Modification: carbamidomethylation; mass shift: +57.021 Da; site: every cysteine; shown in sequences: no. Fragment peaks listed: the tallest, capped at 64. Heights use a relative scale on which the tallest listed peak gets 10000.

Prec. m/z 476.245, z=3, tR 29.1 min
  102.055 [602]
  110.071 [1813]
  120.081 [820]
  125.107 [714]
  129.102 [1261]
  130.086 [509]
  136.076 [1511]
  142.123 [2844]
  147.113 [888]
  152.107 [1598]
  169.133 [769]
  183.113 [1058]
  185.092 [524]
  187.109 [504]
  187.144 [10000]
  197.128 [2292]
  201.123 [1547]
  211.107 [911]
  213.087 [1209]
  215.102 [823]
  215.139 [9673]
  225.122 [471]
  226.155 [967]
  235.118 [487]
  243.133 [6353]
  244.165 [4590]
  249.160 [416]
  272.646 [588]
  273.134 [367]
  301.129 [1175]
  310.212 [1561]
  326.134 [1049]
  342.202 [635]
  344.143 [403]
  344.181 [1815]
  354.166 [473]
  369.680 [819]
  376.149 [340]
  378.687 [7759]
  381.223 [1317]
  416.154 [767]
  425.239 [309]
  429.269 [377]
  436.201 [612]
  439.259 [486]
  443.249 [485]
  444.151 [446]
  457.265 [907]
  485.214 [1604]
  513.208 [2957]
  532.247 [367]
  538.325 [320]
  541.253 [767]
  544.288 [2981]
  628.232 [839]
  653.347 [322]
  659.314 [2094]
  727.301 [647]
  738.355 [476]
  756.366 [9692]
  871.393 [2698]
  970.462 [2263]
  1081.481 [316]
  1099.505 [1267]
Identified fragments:
102.055 imm E
110.071 imm H
129.102 y1-H2O
130.086 y1-NH3
136.076 imm Y
147.113 y1
185.092 int DP-CO
187.109 int VD-CO
187.144 a2
197.128 b2-H2O
213.087 int DP
215.102 int VD
215.139 b2
225.122 int LE-H2O
226.155 y2-H2O
235.118 int HP
243.133 int LE
244.165 y2
272.646 y4++
273.134 int YH-CO
301.129 int YH
310.212 b3-H2O
326.134 int EVD-H2O
342.202 int LEV
344.143 int EVD
344.181 int TLE
369.680 y6-H2O++
376.149 int PDY
378.687 y6++
381.223 y3
416.154 int DYH
429.269 a4
436.201 y7++
439.259 b4-H2O
443.249 int TLEV
457.265 b4
513.208 int PDYH
538.325 b5-H2O
541.253 y9-H2O++
544.288 y4
653.347 b6-H2O
659.314 y5
738.355 y6-H2O
756.366 y6
871.393 y7
970.462 y8
1099.505 y9
Match: LTLEVDPDYHPK, secure, 99%
Chemical formula: C65H99N15O21
Monoisotopic mass: 1425.7140 Da
Intensity explained: 85%
Precursor neutral mass: 1425.713 Da
Order taken from the database: L1-T2

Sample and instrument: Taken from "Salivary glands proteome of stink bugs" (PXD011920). The sample: material: salivary glands (mature females); extract: soluble protein, trypsin digest. Cleavage enzyme: trypsin. Instrument used: Q Exactive Plus.